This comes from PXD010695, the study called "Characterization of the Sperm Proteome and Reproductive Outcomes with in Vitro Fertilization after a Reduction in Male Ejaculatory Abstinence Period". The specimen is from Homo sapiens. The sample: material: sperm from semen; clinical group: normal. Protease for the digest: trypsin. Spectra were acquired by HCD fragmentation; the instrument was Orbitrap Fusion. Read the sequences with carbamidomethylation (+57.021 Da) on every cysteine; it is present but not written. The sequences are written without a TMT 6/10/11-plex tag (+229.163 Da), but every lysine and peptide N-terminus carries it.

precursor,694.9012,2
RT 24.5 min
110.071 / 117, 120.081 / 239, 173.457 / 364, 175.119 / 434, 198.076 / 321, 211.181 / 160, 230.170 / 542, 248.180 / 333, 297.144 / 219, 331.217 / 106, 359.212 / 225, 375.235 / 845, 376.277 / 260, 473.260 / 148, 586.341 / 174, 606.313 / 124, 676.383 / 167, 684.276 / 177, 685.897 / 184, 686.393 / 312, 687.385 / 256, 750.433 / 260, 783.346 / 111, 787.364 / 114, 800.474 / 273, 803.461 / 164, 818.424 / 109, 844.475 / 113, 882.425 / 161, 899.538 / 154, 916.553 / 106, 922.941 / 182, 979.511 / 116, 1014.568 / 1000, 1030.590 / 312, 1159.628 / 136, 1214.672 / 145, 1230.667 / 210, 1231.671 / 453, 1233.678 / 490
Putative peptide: ENITIVDISR (high)
Formula: C57[13C]4H106N15[15N]O20
Calculated monoisotopic mass: 1387.7874 Da
Mass error: +0.3 ppm
Matched intensity: 52%
Species: Homo sapiens
Neutral mass: 1387.788 Da
Assignments: 175.12 y1; 230.17 whole tag; 331.22 a1; 359.21 b1; 375.24 y3; 473.26 b2; 586.34 b3; 685.90 p-H2O²⁺; 686.39 p-NH3²⁺; 687.39 b4; 800.47 b5; 803.46 y7; 899.54 b6; 916.55 y8; 1014.57 b7; 1030.59 y9; 1214.67 b9